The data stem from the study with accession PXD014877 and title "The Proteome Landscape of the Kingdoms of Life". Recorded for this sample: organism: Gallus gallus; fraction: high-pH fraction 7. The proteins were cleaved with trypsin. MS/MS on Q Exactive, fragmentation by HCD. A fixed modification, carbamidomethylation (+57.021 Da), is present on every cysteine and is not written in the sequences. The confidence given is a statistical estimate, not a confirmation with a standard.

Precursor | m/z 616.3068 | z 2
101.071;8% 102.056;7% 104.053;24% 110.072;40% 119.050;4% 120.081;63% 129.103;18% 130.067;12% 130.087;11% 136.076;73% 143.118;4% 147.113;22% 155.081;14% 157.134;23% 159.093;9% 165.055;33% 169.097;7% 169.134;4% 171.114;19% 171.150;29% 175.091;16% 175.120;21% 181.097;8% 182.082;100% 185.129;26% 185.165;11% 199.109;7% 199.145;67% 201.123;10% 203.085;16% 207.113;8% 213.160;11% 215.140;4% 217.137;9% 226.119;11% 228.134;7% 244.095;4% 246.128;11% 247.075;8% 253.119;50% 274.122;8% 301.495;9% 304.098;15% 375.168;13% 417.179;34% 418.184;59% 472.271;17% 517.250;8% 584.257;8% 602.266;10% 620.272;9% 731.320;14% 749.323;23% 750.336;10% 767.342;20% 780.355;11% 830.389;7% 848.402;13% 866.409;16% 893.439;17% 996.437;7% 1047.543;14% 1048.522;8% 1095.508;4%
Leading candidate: MAAGTSTFVLAY (confidence 0.99)
Modified residues: none; Theoretical neutral mass: 1230.5955 Da; Error: +2.9 ppm; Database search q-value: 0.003; Precursor neutral mass: 1230.599 Da; Residues whose order the peaks leave open: M1-A2, G4-T7
Ion assignments: 104.053 imm M, 120.081 imm F, 136.076 imm Y, 175.091 a2, 182.082 y1, 203.085 b2, 246.128 a3, 253.119 y2, 274.122 b3, 602.266 b7-H2O, 620.272 b7, 749.323 b8-H2O, 767.342 b8, 848.402 b9-H2O, 866.409 b9